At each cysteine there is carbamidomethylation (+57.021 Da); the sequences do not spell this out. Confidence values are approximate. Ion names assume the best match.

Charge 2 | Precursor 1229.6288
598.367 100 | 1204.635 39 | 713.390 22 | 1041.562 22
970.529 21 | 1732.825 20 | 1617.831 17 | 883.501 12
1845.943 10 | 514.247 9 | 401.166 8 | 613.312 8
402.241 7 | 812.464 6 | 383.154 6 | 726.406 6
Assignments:
402.24  y3 +QVR
598.37  y5 +PV
713.39  y6 +D
812.46  y7 +V
883.50  y8 +A
970.53  y9 +S
1041.56  y10 +A
1204.64  y11 +Y
1617.83  y15
1732.83  y16 +D
1845.94  y17 +L
401.17  b4
613.31  b6 +VL
726.41  b7 +L
383.15  b4-H2O
First choice: VEGDVLLDGENIYASAVDPVQVR
Confidence: very high
Chemical formula: C107H172N28O38
Mass error: +1.8 ppm
Share of listed intensity explained: 97%
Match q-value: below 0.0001
Taxon: Amycolatopsis mediterranei
Order taken from the database: V1-D4, V5-L6, G9-I12, P19-V20, Q21-R23

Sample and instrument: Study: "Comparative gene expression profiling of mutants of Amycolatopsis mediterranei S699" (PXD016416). Source species: Amycolatopsis mediterranei S699. The sample: material: cells. Proteins were cut into peptides with trypsin. The instrument used was Q Exactive.